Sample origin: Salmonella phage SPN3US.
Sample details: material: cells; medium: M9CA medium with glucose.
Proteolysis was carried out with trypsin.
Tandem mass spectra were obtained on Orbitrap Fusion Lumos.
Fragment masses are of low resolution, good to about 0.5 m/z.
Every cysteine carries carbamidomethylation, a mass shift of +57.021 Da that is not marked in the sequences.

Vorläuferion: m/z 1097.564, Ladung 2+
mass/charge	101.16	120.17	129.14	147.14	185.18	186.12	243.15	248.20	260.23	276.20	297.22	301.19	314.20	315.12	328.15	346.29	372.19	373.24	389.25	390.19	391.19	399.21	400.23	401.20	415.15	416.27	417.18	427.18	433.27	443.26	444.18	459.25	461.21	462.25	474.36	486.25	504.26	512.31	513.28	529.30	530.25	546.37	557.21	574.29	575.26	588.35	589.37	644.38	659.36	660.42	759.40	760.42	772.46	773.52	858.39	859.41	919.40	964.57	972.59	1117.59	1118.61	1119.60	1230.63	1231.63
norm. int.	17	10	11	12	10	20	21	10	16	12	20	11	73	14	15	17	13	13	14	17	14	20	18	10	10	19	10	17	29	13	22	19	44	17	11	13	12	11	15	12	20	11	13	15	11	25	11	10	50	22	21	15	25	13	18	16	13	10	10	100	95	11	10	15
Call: ANQFLGM[Oxidation]DALPTFIANDVIK (0.99)
Modifications: oxidation on M7
Theoretical neutral mass: 2193.1140 Da
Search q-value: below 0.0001
Observed mass: 2193.113 Da
Residues whose order the peaks leave open: A1-N2, G6-A9, P11-T12, D17-V18
Assignments:
147.14	y1
260.23	y2
474.36	y4
588.35	y5
659.36	y6
772.46	y7
919.40	y8
1117.59	y10
1230.63	y11
186.12	b2
314.20	b3
461.21	b4
574.29	b5
964.57	b9
129.14	y1-H2O
243.15	y2-NH3
443.26	b4-H2O
444.18	b4-NH3
557.21	b5-NH3
433.27	a4
546.37	a5
120.17	F immonium
462.25	b4 isotope
589.37	y5 isotope
660.42	y6 isotope
773.52	y7 isotope